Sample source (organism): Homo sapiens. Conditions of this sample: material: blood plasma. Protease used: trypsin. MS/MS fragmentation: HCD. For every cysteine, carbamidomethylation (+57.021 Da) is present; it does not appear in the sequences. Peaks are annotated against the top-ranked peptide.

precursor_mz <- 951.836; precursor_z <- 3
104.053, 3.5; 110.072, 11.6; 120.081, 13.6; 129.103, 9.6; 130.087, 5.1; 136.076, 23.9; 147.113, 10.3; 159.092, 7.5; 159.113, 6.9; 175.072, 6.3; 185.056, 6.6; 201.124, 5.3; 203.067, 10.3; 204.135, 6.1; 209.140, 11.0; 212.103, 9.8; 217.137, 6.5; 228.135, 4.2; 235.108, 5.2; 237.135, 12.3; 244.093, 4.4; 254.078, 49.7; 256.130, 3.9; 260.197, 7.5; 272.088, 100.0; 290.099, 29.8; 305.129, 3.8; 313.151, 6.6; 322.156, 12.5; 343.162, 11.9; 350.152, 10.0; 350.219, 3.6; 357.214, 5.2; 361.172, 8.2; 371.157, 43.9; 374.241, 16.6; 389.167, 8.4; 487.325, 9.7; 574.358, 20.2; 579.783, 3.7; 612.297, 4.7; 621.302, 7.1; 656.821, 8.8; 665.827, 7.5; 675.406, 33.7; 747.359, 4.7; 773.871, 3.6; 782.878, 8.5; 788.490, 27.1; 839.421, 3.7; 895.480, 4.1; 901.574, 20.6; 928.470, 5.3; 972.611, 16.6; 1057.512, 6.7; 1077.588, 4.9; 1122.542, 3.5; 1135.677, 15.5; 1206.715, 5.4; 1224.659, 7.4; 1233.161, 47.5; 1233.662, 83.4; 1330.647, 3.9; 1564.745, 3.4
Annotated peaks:
  147.113 y1 +K
  260.197 y2 +L
  374.241 y3 +N
  487.325 y4 +L
  574.358 y5 +S
  675.406 y6 +T
  788.490 y7 +L
  901.574 y8 +L
  972.611 y9 +A
  1135.677 y10 +Y
  1206.715 y11 +A
  1233.161 y23++
  203.067 b2 +DS
  290.099 b3 +S
  389.167 b4 +V
  773.871 b15++
  129.103 y1-H2O
  130.087 y1-NH3
  357.214 y3-NH3
  185.056 b2-H2O
  272.088 b3-H2O
  371.157 b4-H2O
  175.072 a2
  361.172 a4
  201.124 internal SL
  212.103 internal PN
  228.135 internal LN
  235.108 internal AY
  313.151 internal PNT
  104.053 M immonium
  136.076 Y immonium
  1233.662 y23++ isotope
ID: DSSVPNTGTARMVETTAYALLTSLNLK (confidence 90%)
Chemical formula: C122H205N33O43S
Calculated mass: 2852.4590 Da
Share of listed intensity explained: 70%
Bond coverage: 15 of 26
Protein match: Complement C5 (C5, P01031)
Location: 1236-1262
Order not shown by the fragments: D1-S2, P5-T15